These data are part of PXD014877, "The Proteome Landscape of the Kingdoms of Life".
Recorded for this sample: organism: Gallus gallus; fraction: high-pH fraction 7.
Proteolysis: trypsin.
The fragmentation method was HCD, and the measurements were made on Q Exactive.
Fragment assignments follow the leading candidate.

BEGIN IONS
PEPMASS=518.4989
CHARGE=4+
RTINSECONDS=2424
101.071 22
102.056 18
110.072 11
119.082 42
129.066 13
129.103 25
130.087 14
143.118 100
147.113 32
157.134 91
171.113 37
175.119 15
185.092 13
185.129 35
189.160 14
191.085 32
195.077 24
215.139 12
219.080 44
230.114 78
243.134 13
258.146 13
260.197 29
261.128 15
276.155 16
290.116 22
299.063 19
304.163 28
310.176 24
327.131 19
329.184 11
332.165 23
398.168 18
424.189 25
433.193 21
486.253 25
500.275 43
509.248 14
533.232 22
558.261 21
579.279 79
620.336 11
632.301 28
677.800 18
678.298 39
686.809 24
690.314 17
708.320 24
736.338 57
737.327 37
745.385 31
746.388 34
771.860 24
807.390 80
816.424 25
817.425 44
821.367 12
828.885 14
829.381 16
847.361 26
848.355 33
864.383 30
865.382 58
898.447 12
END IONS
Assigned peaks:
ion	m/z
y1 +K	147.113
y5	620.336
y9++	558.261
y11++ +QE	686.809
y12++ +V	736.338
y13++ +A	771.860
y14++ +N	828.885
b2 +AL	185.129
y1-H2O	129.103
y1-NH3	130.087
y7-NH3++	424.189
y11-H2O++	677.800
y11-NH3++	678.298
a2	157.134
imm. Q	101.071
imm. E	102.056
imm. H	110.072
y14++ isotope	829.381
Matches:
  ALETNAVQEHNDETTDRK | 0.90
Chemical formula: C83H135N27O35; Monoisotopic mass: 2069.9614 Da; Intensity explained: 27%; Backbone bonds with an ion: 8 of 17; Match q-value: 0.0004; Protein: Marker of proliferation Ki-67 (MKI67, A0A8V0XI12); Taxon: Gallus gallus
Likely also present: TQVEPGDYK/2 at m/z 518.75, with b2 230.114, y2 310.176, b3 329.184, y5 579.279, y6 708.320, y7 807.390